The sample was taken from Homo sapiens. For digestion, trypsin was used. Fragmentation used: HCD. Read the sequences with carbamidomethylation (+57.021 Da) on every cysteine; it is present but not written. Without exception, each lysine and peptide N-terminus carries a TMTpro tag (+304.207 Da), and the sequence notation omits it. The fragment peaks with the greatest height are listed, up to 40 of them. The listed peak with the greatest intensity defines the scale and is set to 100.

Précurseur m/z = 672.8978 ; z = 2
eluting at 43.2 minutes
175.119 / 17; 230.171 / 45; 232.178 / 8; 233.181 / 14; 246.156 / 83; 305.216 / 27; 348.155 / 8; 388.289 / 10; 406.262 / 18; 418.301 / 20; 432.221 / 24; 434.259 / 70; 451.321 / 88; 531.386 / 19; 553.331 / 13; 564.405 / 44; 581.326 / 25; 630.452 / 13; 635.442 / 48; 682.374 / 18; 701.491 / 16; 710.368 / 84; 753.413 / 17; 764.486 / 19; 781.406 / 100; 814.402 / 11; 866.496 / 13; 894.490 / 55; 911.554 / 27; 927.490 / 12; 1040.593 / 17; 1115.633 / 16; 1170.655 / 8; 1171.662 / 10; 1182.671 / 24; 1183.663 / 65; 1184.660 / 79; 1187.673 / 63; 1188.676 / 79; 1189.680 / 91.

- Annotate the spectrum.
  175.119,y1
246.156,y2
305.216,intact tag
418.301,b1
432.221,y4
531.386,b2
630.452,b3
701.491,b4
814.402,y8
927.490,y9
1170.655,b9
1171.662,b9 isotope

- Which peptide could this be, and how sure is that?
  LIVAPDADAR, firm, 99%

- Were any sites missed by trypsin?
  No site was missed.